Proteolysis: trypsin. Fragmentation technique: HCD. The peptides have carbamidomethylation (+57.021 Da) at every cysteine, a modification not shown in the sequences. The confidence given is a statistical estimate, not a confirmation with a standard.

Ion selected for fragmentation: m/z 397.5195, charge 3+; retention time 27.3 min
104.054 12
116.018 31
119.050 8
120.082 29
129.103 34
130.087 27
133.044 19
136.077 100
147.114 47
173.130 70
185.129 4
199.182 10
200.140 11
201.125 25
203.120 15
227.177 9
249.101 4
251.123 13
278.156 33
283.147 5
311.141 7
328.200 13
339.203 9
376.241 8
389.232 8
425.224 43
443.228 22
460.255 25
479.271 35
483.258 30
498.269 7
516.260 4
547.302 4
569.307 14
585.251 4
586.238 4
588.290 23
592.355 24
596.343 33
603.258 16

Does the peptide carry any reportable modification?
No, nothing to report.

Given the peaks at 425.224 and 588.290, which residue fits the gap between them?
The residue matching the gap of 163.066 is tyrosine (Y), residue mass 163.063.

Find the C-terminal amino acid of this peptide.
K (lysine).

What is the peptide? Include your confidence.
1. KAQDCYFMK [confident, 99%]

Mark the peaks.
* 104.054 = imm(M)
* 120.082 = imm(F)
* 129.103 = y1-H2O
* 130.087 = y1-NH3
* 133.044 = imm(C(cam))
* 136.077 = imm(Y)
* 147.114 = y1
* 200.140 = b2
* 278.156 = y2
* 283.147 = internal YF-CO
* 311.141 = internal YF
* 328.200 = b3
* 425.224 = y3
* 443.228 = b4
* 585.251 = b5-H2O
* 586.238 = b5-NH3
* 588.290 = y4
* 603.258 = b5

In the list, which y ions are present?
y1, y2, y3 and y4.

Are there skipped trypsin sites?
The sequence shows 1: after K1.